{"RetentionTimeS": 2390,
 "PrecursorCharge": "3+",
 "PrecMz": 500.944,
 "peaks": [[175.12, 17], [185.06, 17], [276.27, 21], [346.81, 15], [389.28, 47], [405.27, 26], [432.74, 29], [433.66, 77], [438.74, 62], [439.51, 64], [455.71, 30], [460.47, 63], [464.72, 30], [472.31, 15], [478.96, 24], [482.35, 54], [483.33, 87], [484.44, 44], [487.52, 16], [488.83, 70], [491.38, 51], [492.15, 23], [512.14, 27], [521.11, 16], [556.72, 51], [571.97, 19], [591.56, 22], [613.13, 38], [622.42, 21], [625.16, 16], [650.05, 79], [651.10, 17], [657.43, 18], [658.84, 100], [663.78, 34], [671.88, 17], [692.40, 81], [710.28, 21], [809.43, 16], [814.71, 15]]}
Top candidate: LAPGGSQVVTMALTR
Confidence: 0.99
Not ruled out: -
Mods: none
Chemical formula: C64H113N19O20S
Calculated monoisotopic mass: 1499.8130 Da
Cleavages seen: 9 of 14
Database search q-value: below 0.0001
Residues the ladder does not order: L1-A2, P3-S6, Q7-V8
Interpreted peaks:
y1 175.12
b2 185.06
y2 276.27
y6²⁺ or b8-H2O²⁺ 346.81
y3 389.28
b9²⁺ 405.27
b10²⁺ 455.71
y4 460.47
b6 483.33
b12²⁺ 556.72
y5 591.56
y13²⁺ 658.84
b14²⁺ 663.78
y6 692.40
b8 710.28
b9 809.43

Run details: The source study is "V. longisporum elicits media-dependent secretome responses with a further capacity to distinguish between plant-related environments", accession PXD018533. Source organism: Verticillium longisporum. Protein digestion was performed with trypsin. The fragmentation method was CID, and the measurements were made on LTQ Orbitrap Velos. Expect fragment mass errors of up to 0.5 m/z.